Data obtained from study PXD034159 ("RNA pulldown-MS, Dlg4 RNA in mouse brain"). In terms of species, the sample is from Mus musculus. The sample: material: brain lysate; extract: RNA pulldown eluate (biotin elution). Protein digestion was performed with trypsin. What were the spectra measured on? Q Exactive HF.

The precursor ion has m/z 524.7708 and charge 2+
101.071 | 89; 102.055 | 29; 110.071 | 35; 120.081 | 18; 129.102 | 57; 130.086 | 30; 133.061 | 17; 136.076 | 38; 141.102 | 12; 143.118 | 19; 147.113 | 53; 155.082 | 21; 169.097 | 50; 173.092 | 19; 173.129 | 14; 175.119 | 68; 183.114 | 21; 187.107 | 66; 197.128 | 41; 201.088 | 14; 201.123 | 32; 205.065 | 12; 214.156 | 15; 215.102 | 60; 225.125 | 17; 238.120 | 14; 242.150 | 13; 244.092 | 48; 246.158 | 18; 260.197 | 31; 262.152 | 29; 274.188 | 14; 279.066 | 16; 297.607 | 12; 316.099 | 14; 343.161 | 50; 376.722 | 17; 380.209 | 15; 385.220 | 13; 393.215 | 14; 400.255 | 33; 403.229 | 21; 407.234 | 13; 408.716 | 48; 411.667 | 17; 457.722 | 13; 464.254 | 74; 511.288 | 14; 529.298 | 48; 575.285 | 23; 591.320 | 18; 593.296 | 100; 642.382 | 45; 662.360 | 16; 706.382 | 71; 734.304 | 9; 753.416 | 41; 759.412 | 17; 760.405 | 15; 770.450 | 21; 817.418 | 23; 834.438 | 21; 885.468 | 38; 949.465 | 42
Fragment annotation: 593.30 [y5] | 101.07 [imm Q] | 464.25 [y4] | 706.38 [y6] | 187.11 [a2] | 215.10 [b2] | 129.10 [y1-H2O] | 147.11 [y1] | 343.16 [b3] | 408.72 [y7-H2O(2+)] | 529.30 [y5-CH4SO] | 642.38 [y6-CH4SO] | 949.47 [y8] | 885.47 [y8-CH4SO] | 400.26 [y4-CH4SO] | 260.20 [y2] | 130.09 [y1-NH3] | 102.06 [imm E] | 575.29 [y5-H2O] | 817.42 [y7-NH3] | 834.44 [y7] | 407.23 [y3]
Ranking:
1. VDQLEGM(+15.99)LK | 99%
PTMs: oxidation on M7 | Monoisotopic mass: 1047.5270 Da | Error: +0.0 ppm | Matched intensity: 54% | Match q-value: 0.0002 | Taxon: Mus musculus | Order not shown by the fragments: none